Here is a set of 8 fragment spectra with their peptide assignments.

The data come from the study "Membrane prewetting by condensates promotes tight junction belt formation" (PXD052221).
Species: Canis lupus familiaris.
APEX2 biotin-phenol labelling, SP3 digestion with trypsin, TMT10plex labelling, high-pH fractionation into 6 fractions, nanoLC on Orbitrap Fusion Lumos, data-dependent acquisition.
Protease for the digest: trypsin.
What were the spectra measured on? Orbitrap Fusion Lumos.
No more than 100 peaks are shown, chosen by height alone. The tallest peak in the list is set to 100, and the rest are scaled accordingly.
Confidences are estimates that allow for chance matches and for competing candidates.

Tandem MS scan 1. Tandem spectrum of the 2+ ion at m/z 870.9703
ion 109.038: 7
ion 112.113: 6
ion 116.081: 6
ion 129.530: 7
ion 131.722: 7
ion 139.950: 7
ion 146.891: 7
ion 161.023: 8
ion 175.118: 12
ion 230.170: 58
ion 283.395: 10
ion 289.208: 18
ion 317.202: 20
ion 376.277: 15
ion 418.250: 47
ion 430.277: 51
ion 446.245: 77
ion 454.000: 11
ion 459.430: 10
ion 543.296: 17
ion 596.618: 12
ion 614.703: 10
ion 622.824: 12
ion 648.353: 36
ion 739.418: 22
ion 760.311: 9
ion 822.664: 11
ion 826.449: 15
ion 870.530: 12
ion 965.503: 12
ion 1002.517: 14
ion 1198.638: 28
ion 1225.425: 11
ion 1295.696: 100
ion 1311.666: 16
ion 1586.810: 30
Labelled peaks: y12 at 1295.696; b2 at 446.245; intact tag at 230.170; y4 at 430.277; a2 at 418.250; y12++ at 648.353; y11 at 1198.638; b5 at 739.418; b1 at 317.202; a1 at 289.208; b3 at 543.296; b10 at 1311.666; b6 at 826.449; y9 at 1002.517; y1 at 175.118
Best candidate: [TMT6plex]-SEPPVSEQLDVVGR
How sure: confident, 99%

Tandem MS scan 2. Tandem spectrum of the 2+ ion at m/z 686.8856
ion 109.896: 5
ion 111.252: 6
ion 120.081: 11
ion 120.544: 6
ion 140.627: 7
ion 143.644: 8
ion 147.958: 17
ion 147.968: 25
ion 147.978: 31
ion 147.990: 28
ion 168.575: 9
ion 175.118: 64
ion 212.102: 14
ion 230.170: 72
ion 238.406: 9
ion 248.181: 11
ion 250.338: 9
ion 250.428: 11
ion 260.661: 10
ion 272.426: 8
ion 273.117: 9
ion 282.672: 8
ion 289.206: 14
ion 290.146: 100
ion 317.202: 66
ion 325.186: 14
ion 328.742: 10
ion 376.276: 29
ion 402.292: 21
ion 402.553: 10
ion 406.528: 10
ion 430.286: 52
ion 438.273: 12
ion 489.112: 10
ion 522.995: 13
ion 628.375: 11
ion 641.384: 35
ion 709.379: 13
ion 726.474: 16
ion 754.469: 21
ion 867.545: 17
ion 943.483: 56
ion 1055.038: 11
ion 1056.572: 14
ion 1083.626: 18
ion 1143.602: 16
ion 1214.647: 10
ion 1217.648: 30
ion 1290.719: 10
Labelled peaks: y2 at 290.146; intact tag at 230.170; b1 at 317.202; y1 at 175.118; y8 at 943.483; b2 at 430.286; b4 at 641.384; a2 at 402.292; b5 at 754.469; b8 at 1083.626; b6 at 867.545; a5 at 726.474; y9 at 1056.572; a1 at 289.206; internal-LPN at 325.186; internal-PN at 212.102; internal-LPNI at 438.273; y2-NH3 at 273.117
Best candidate: [TMT6plex]-SLPNILTDDR
How sure: confident, 99%

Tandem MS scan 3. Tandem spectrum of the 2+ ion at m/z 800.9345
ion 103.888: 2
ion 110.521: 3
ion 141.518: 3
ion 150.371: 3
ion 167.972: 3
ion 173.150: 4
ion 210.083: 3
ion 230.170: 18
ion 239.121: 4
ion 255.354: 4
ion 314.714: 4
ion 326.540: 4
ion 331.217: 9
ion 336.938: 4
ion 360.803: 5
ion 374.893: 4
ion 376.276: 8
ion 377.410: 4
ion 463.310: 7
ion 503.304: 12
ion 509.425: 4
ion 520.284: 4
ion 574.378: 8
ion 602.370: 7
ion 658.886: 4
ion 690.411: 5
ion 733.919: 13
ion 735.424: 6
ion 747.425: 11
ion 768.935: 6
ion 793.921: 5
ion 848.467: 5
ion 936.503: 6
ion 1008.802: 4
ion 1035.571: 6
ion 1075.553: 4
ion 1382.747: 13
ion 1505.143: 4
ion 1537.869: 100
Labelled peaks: intact tag at 230.170; b3 at 503.304; b1 at 331.217; a4 at 574.378; y1 at 376.276; b4 at 602.370; y2 at 463.310; p-CH4SO++ at 768.935; y6-CH4SO at 848.467
Best candidate: [TMT6plex]-TATVSSM[Oxidation]NTSK[TMT6plex]
How sure: probable, 90%

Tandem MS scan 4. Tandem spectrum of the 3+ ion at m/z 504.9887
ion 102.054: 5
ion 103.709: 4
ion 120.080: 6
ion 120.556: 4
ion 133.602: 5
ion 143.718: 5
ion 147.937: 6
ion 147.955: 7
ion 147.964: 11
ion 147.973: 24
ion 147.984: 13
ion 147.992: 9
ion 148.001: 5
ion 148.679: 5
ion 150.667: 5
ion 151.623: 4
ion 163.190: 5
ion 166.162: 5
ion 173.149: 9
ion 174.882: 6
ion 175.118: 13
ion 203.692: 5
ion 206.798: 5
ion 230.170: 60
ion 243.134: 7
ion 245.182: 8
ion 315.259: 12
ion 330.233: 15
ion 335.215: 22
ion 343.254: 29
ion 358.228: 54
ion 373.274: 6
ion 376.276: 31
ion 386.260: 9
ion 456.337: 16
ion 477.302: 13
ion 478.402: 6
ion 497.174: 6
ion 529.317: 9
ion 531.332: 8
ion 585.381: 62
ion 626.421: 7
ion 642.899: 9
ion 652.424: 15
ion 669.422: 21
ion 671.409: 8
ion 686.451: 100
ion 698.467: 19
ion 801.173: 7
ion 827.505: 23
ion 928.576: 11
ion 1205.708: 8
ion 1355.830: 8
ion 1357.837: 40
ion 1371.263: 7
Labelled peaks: y4 at 686.451; b3 at 585.381; intact tag at 230.170; b1 at 343.254; b5 at 827.505; y4-NH3++ at 335.215; y4-NH3 at 669.422; b4 at 698.467; b2 at 456.337; y1 at 175.118; a1 at 315.259; y6 at 928.576; y7++ at 529.317; internal-LE at 243.134; E immonium at 102.054
Best candidate: [TMT6plex]-LLEIEPGK[TMT6plex]R
How sure: confident, 98%

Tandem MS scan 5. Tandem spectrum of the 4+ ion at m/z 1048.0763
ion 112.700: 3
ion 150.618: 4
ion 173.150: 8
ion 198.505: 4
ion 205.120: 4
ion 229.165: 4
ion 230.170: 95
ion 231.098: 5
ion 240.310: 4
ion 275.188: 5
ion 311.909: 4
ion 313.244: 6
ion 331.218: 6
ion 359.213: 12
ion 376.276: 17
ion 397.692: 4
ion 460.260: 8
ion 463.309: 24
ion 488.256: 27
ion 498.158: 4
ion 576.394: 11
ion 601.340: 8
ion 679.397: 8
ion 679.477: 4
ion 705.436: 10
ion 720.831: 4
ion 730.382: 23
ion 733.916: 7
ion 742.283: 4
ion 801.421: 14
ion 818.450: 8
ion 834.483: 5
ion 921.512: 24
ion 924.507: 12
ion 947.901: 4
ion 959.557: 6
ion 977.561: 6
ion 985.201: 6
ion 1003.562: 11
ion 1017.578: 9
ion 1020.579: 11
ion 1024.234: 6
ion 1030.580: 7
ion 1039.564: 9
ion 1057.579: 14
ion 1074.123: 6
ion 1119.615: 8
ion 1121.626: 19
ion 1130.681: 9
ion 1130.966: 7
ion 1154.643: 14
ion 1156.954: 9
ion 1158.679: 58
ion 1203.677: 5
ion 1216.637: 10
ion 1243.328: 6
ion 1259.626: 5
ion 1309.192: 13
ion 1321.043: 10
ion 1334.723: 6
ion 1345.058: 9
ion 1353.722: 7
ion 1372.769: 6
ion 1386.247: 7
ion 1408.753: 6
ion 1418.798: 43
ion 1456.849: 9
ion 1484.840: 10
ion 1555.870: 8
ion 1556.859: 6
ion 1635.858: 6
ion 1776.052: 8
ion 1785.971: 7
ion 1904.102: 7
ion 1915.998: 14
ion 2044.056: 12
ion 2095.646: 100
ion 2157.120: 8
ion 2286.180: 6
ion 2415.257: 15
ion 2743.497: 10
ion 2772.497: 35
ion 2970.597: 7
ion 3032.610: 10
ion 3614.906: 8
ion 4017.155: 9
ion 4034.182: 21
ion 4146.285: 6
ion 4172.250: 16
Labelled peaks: intact tag at 230.170; b6 at 1158.679; y11 at 1418.798; b2 at 488.256; y6 at 921.512; y2 at 463.309; b4 at 730.382; y8 at 1121.626; y1 at 376.276; b5 at 801.421; y19-NH3++ at 1309.192; b18+++ at 924.507; b1 at 359.213; b14 at 2044.056; y7 at 1020.579; y3 at 576.394; y7-NH3 at 1003.562; y4 at 705.436; b9 at 1484.840; a6 at 1130.681; a9 at 1456.849; y12 at 1776.052; b3 at 601.340; b10 at 1555.870; a2 at 460.260; b15 at 2157.120; b9-H2O++ at 733.916; b12 at 1785.971; y13 at 1904.102; b18++ at 1386.247; b16 at 2286.180; y21-NH3++ at 1408.753; a1 at 331.218; y5 at 834.483; y9-NH3 at 1203.677; internal-TE at 231.098
Best candidate: [TMT6plex]-EEIEAK[TMT6plex]PTQATEEELEQK[TMT6plex]PTVTVSEELSK[TMT6plex]
How sure: confident, 99%

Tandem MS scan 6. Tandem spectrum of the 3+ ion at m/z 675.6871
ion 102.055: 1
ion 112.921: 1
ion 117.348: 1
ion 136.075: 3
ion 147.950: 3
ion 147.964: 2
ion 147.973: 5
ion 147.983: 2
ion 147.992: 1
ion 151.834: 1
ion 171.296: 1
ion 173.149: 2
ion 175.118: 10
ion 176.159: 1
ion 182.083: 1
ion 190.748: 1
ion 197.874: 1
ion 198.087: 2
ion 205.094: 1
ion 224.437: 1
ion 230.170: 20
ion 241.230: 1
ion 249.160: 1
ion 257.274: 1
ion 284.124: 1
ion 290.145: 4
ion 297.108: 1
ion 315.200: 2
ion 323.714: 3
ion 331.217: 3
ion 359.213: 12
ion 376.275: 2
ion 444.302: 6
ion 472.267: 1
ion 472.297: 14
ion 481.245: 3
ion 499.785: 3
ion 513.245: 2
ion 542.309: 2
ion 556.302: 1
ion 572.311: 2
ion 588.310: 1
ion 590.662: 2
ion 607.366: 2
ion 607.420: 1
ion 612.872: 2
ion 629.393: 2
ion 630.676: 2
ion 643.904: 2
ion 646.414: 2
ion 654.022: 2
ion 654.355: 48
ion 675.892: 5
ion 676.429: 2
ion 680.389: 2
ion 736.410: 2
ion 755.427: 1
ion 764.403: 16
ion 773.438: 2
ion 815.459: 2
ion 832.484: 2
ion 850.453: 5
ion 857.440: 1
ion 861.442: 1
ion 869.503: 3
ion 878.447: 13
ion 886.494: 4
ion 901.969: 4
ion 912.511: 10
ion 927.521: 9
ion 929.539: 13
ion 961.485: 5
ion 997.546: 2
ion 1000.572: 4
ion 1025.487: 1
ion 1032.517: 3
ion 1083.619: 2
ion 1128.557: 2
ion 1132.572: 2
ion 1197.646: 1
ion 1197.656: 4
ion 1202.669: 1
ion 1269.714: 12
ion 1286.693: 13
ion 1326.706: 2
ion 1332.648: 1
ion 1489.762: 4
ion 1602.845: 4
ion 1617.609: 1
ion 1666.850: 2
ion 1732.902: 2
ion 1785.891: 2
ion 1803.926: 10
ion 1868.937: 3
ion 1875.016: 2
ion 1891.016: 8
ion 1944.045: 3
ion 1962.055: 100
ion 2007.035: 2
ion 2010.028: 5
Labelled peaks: p-CH4SO+++ at 654.355; intact tag at 230.170; b4 at 764.403; b2 at 472.297; y6 at 929.539; b5 at 878.447; b1 at 359.213; y6-NH3 at 912.511; y1 at 175.118; a2 at 444.302; b6-CH4SO at 961.485; a5 at 850.453; y11-CH4SO at 1489.762; y12-CH4SO at 1602.845; y9-CH4SO at 1197.656; y7 at 1000.572; y3++ at 323.714; Y immonium at 136.075; b7-CH4SO at 1032.517; a1 at 331.217; a3 at 607.366; y5 at 832.484; a4 at 736.410; y5-NH3 at 815.459; y3-NH3 at 629.393; y12 at 1666.850; y3-NH3++ at 315.200; y3 at 646.414; internal-PGENK[TMT6plex] at 755.427; b6 at 1025.487; E immonium at 102.055; internal-PGE at 284.124
Best candidate: [TMT6plex]-EIYENM[Oxidation]APGENK[TMT6plex]R
How sure: confident, 99%

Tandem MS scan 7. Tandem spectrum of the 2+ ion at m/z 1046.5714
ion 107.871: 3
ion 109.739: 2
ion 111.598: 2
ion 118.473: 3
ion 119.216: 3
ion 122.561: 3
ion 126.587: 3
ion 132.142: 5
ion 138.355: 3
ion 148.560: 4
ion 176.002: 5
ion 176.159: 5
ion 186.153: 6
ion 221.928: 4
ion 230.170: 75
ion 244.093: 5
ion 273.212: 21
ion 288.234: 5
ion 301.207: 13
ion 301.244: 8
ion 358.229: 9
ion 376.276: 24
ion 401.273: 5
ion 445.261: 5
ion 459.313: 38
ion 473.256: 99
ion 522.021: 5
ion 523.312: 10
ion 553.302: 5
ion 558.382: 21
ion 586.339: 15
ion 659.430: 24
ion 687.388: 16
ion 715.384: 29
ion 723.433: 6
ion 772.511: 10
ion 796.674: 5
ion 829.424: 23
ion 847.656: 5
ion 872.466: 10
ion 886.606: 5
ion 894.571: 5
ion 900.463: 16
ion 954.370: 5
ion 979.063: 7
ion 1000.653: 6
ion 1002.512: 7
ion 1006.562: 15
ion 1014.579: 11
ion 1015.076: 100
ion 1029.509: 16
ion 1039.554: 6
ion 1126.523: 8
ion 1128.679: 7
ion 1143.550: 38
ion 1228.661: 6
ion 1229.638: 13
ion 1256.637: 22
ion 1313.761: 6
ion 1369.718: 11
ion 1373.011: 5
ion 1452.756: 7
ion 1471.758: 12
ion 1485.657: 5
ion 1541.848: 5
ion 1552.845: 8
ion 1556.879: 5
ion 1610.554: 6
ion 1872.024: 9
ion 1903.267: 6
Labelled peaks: b3 at 473.256; intact tag at 230.170; b9 at 1143.550; y2-CH4SO at 459.313; b5 at 715.384; y1 at 376.276; y4-CH4SO at 659.430; b6 at 829.424; b10 at 1256.637; a1 at 273.212; y3-CH4SO at 558.382; b7 at 900.463; b8 at 1029.509; a5 at 687.388; b4 at 586.339; b1 at 301.207; p-CH4SO++ at 1014.579; b11 at 1369.718; y2 at 523.312; y5-CH4SO at 772.511; a7 at 872.466; b2 at 358.229; b9-NH3 at 1126.523; y8-CH4SO at 1128.679; b12-H2O at 1452.756; y10-CH4SO at 1313.761; y4 at 723.433; a3 at 445.261; internal-EN at 244.093
Best candidate: [TMT6plex]-AGDIENAENILTVM[Oxidation]K[TMT6plex]
How sure: confident, 99%

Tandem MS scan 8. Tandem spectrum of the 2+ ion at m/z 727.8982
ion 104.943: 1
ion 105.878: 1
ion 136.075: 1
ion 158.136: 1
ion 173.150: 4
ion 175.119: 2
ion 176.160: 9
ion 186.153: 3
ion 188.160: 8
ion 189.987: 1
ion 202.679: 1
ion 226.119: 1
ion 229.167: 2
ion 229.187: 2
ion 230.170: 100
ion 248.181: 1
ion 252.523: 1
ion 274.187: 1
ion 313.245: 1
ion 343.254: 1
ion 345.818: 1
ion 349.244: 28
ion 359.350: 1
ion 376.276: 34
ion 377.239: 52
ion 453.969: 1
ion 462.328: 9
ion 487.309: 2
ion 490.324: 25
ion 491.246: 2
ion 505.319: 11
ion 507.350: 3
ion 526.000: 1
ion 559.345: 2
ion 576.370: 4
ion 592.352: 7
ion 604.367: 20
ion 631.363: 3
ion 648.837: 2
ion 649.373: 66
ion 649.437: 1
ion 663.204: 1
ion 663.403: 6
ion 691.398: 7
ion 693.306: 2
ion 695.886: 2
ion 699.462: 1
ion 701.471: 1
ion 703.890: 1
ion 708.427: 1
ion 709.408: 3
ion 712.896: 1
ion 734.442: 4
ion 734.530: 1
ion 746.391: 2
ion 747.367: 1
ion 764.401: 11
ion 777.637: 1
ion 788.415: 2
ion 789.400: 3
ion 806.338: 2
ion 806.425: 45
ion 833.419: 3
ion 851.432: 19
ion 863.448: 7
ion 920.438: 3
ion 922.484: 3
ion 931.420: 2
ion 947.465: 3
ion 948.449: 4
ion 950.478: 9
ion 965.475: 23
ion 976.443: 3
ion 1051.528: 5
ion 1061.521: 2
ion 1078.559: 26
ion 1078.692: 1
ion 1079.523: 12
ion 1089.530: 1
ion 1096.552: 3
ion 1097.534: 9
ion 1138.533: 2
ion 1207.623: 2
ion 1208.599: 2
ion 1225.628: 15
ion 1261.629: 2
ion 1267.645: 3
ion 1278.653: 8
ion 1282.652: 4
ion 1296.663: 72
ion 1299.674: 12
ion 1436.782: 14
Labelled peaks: intact tag at 230.170; y4 at 649.373; b1 at 377.239; b5 at 806.425; y1 at 376.276; a1 at 349.244; y8 at 1078.559; b2 at 490.324; y7 at 965.475; b3 at 604.367; y6 at 851.432; b8 at 1079.523; y5 at 764.401; y2 at 505.319; a2 at 462.328; b7 at 950.478; b4 at 691.398; b6 at 863.448; y3 at 592.352; a4 at 663.403; a8 at 1051.528; a3 at 576.370; y7-NH3 at 948.449; b5-NH3 at 789.400; y4-H2O at 631.363; a7 at 922.484; y7-H2O at 947.465; y6-H2O at 833.419; b8-H2O at 1061.521; y5-H2O at 746.391; y2-H2O at 487.309; b5-H2O at 788.415; y5-NH3 at 747.367
Best candidate: [TMT6plex]-FLNSDGSEK[TMT6plex]
How sure: confident, 99%